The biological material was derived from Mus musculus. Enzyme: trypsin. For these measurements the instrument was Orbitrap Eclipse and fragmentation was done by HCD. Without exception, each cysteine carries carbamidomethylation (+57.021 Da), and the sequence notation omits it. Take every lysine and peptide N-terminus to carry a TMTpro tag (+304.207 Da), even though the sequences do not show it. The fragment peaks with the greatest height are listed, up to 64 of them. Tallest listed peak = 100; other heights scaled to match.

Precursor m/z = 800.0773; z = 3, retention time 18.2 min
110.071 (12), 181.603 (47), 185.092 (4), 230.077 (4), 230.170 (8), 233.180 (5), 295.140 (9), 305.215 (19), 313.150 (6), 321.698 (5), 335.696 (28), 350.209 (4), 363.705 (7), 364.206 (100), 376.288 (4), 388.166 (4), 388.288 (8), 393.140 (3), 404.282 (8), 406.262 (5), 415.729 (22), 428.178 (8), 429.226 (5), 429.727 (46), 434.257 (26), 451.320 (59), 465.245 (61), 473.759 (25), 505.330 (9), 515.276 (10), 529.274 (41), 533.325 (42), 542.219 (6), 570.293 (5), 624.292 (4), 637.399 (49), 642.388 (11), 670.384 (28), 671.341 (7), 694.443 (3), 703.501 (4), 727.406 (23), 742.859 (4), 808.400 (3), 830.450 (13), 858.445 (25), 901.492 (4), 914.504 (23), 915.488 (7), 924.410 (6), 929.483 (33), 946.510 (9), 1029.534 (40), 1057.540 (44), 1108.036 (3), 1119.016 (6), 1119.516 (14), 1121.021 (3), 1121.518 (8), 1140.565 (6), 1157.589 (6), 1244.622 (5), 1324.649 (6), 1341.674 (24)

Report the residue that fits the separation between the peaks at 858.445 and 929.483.
For a gap of 71.038, the match is alanine (A), with residue mass 71.037.

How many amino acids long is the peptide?
Its length is 15 residues.

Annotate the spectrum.
m/z 451.32: y1 +K
m/z 637.40: y2 +W
m/z 914.50: y4 +NY
m/z 1029.53: y5 +N(deam)
m/z 1157.59: y6 +Q
m/z 1244.62: y7 +S
m/z 1341.67: y8 +P
m/z 671.34: y8²⁺
m/z 434.26: b1 +E
m/z 533.33: b2 +V
m/z 670.38: b3 +H
m/z 335.70: b3²⁺
m/z 727.41: b4 +G
m/z 364.21: b4²⁺
m/z 858.45: b5 +M
m/z 429.73: b5²⁺
m/z 929.48: b6 +A
m/z 465.25: b6²⁺
m/z 1057.54: b7 +Q
m/z 529.27: b7²⁺
m/z 742.86: b11²⁺
m/z 1140.57: y6-NH3
m/z 1324.65: y8-NH3
m/z 406.26: a1
m/z 505.33: a2
m/z 642.39: a3
m/z 830.45: a5
m/z 901.49: a6
m/z 185.09: internal-PS
m/z 230.08: internal-N(deam)N
m/z 295.14: internal-QPS-H2O
m/z 313.15: internal-QPS
m/z 388.17: internal-GMAQ
m/z 393.14: internal-N(deam)NY
m/z 428.18: internal-PSQN(deam)
m/z 542.22: internal-PSQN(deam)N
m/z 110.07: immonium H
m/z 305.22: cleaved tag

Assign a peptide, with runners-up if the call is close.
EVHGMAQPSQN(deam)NYWK
Confidence: fairly confident
Also possible: -

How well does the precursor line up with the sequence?
The theoretical m/z is 800.0750, which gives an error of +2.8 ppm.